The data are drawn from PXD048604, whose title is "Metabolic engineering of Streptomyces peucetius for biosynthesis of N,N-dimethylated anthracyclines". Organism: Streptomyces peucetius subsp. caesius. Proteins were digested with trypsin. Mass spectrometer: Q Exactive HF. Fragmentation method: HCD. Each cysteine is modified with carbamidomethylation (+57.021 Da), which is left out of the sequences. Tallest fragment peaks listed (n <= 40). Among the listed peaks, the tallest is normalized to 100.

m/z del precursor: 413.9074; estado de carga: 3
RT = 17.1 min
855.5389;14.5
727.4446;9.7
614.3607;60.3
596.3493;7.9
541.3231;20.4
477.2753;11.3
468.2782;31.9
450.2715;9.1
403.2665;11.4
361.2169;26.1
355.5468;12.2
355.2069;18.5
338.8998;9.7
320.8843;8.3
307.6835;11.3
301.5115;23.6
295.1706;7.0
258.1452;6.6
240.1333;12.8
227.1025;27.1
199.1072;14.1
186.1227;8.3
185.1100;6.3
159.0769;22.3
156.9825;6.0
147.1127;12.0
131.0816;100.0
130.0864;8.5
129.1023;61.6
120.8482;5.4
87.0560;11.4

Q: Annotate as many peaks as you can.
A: 131.08 = a2+, 129.10 = y1-H2O+, 614.36 = y6+, 468.28 = PEKI internal, 227.10 = PE internal, 361.22 = y10+++, 159.08 = b2+, 541.32 = y10++, 855.54 = y8+, 199.11 = PE-CO internal, 240.13 = EK-H2O internal, 147.11 = y1+, 403.27 = y4+, 87.06 = immonium N, 307.68 = y6++, 727.44 = y7+, 130.09 = y1-NH3+, 186.12 = GK internal, 258.15 = EK internal

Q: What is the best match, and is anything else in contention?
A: SAPEKIPNAGKK
How sure: near certain
Other candidates: none close